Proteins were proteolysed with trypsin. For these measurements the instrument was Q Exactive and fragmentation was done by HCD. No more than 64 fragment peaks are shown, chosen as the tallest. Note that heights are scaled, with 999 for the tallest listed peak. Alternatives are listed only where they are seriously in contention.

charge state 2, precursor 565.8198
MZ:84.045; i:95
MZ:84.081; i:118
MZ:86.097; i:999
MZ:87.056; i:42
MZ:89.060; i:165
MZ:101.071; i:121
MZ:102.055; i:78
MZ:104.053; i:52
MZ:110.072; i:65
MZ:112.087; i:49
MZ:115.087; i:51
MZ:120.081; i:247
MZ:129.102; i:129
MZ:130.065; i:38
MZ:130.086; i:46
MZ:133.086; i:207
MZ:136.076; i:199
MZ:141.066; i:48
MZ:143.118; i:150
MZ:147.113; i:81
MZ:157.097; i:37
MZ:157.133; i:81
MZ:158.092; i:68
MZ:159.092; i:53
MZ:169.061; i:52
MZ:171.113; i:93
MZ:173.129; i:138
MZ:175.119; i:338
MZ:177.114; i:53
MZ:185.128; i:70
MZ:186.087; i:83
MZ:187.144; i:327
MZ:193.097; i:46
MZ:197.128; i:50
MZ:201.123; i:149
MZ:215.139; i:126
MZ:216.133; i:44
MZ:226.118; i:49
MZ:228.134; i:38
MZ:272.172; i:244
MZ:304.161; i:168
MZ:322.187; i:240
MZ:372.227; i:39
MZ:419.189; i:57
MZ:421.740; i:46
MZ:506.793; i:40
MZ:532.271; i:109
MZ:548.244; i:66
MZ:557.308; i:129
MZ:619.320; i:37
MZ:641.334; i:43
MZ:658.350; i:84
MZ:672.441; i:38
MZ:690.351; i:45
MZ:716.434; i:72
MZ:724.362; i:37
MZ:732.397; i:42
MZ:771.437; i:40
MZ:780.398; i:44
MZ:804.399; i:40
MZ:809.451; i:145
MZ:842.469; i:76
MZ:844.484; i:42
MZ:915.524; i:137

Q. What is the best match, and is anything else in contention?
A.
1. RLEIPAEFR [0.90]

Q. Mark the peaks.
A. [(175.119, "y1"), (322.187, "y2"), (619.320, "y5"), (732.397, "y6"), (809.451, "b7"), (158.092, "y1-NH3"), (557.308, "prec-NH3++"), (84.045, "imm(E-H2O)"), (86.097, "imm(L/I)"), (102.055, "imm(E)"), (112.087, "imm(R-NH3)"), (120.081, "imm(F)")]

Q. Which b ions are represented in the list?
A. b7.

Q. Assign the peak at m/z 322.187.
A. The ion y2 accounts for m/z 322.187: the last 2 residues (FR), charge 1+.